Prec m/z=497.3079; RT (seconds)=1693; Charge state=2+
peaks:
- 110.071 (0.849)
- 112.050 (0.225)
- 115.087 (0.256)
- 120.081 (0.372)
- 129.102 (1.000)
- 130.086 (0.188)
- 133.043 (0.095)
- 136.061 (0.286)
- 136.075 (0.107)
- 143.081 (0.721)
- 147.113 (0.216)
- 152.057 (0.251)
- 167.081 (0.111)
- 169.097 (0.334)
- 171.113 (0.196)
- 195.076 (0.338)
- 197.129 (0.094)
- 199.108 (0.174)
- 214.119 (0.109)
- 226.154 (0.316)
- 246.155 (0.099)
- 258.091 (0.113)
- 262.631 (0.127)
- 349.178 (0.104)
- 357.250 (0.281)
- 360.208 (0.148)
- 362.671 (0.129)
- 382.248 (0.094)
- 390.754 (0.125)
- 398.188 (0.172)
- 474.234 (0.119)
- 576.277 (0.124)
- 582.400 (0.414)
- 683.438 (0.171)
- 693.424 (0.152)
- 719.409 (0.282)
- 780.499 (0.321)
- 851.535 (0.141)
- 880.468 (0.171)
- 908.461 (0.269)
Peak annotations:
147.113: y1
357.250: y3
582.400: y5
683.438: y6
780.499: y7
390.754: y7^2
851.535: y8
143.081: b2
214.119: b3
129.102: y1-H2O
130.086: y1-NH3
115.087: a2
Match: AAAPTPKPLK [secure, 99%]
Elemental formula: C46H80N12O12 | Matched intensity: 40% | Backbone bonds with an ion: 6 of 9 | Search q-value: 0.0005 | Peptide ends: one end was not made by the enzyme

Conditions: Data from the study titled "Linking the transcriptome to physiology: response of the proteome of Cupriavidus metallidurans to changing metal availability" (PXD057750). Taxonomy: Cupriavidus metallidurans CH34. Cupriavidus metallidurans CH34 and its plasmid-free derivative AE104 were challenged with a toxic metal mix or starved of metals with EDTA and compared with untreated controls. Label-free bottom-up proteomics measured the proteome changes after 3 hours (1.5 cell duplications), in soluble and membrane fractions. The sample: medium: Tris-buffered mineral salt medium with sodium gluconate. Digestion enzyme: trypsin. Which instrument and fragmentation? Orbitrap Exploris 480 and HCD.